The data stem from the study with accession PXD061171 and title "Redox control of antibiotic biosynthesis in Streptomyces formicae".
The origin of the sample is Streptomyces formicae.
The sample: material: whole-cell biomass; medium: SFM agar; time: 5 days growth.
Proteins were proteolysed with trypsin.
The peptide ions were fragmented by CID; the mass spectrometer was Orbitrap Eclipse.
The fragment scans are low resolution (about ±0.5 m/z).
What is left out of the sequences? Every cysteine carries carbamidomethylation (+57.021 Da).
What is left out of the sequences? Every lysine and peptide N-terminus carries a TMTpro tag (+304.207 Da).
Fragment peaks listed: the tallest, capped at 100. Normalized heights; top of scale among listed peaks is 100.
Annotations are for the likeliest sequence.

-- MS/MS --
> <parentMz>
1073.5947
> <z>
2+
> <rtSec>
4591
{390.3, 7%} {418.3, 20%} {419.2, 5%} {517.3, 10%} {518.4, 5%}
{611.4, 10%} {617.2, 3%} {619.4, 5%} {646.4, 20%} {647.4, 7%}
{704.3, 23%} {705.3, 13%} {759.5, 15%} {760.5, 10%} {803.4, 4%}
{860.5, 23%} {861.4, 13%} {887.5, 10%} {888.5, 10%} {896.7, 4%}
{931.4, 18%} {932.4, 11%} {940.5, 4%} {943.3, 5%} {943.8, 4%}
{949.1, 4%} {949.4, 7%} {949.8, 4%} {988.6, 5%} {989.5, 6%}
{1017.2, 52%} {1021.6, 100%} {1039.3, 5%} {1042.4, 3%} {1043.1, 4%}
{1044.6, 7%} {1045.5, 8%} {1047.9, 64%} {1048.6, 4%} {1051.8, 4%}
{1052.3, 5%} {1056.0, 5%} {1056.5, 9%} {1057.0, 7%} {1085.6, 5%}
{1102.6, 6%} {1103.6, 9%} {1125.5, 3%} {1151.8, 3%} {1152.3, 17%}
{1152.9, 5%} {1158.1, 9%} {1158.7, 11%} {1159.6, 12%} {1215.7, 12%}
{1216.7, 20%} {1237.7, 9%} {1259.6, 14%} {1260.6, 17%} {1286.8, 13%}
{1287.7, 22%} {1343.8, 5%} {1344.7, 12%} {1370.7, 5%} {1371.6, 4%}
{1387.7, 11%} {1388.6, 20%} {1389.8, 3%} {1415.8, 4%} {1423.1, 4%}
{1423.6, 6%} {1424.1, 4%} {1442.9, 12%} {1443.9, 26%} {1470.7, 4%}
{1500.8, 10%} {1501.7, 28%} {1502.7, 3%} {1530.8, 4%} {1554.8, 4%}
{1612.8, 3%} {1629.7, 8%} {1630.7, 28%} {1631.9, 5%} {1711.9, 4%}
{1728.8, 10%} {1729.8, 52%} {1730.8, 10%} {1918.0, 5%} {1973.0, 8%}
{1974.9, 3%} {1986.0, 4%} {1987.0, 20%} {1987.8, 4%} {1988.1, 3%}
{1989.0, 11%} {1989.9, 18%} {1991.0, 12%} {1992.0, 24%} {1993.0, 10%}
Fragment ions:
m/z 617.2: y5
m/z 704.3: y6
m/z 803.4: y7
m/z 860.5: y8
m/z 931.4: y9
m/z 1044.6: y10
m/z 1158.7: y11
m/z 1259.6: y12
m/z 1387.7: y13
m/z 1500.8: y14
m/z 1629.7: y15
m/z 1728.8: y16
m/z 517.3: b2
m/z 646.4: b3
m/z 759.5: b4
m/z 887.5: b5
m/z 988.6: b6
m/z 1102.6: b7
m/z 1215.7: b8
m/z 1286.8: b9
m/z 1343.8: b10
m/z 1442.9: b11
m/z 1370.7: y13-NH3
m/z 1612.8: y15-NH3
m/z 1085.6: b7-NH3
m/z 390.3: a1
m/z 418.3: b1 or y3
m/z 518.4: b2 isotope
m/z 647.4: b3 isotope
m/z 705.3: y6 isotope
m/z 861.4: y8 isotope
m/z 932.4: y9 isotope
m/z 1371.6: y13-NH3 isotope
Rank 1: IVELQTNLAGVSAQNER
Est. probability: 99%
Calculated monoisotopic mass: 2145.1714 Da
Share of listed intensity explained: 30%
Bonds covered: 12 of 16
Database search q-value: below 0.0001
From protein: AAA ATPase forming ring-shaped complexes (arc, A0A291Q4L0)
Residues: 53-69
Species: Streptomyces formicae
Neutral mass: 2145.175 Da
Stretches of unproven order: A13-R17